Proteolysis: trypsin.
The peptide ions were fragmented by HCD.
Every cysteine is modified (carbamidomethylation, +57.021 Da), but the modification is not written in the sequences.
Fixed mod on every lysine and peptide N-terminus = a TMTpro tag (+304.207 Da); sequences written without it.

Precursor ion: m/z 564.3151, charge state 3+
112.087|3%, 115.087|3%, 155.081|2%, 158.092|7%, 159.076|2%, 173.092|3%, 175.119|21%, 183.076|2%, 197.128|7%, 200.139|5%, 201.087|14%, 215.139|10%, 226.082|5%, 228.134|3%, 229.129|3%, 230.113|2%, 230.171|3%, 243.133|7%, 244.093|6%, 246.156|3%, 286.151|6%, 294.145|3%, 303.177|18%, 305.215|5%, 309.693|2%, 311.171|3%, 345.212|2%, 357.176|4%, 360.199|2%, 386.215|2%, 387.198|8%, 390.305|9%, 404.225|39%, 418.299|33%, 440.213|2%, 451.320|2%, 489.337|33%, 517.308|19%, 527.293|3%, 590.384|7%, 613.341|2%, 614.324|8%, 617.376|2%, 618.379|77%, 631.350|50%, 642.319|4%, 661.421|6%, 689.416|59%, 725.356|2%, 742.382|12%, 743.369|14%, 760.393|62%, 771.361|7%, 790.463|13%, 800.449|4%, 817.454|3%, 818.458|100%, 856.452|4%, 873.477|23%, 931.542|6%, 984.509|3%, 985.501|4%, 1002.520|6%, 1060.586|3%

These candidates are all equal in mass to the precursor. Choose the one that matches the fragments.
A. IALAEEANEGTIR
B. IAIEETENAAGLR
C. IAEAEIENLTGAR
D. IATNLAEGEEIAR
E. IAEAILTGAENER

Option C. b and y ions that find a matching peak: 5 for A, 3 for B, 16 for C, 5 for D and 6 for E.

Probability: 0.99
Assignments:
112.087 → R-NH3 immonium
158.092 → y1-NH3
159.076 → int TG
173.092 → int AE-CO
175.119 → y1
183.076 → int AE-H2O
197.128 → int LT-H2O
200.139 → int NL-CO
201.087 → int AE
215.139 → int LT
226.082 → int EN-H2O
228.134 → int NL
229.129 → y2-NH3
230.113 → int TGA
243.133 → int EI
244.093 → int EN
246.156 → y2
286.151 → y3-NH3
303.177 → y3
305.215 → intact tag
357.176 → int IEN
386.215 → y4-H2O
387.198 → y4-NH3
390.305 → a1
404.225 → y4
418.299 → b1
489.337 → b2
517.308 → y5
590.384 → a3
613.341 → y6-H2O
614.324 → y6-NH3
618.379 → b3
631.350 → y6
661.421 → a4
689.416 → b4
742.382 → y7-H2O
743.369 → y7-NH3
760.393 → y7
790.463 → a5
800.449 → b5-H2O
818.458 → b5
856.452 → y8-NH3
873.477 → y8
931.542 → b6
984.509 → y9-H2O
985.501 → y9-NH3
1002.520 → y9
1060.586 → b7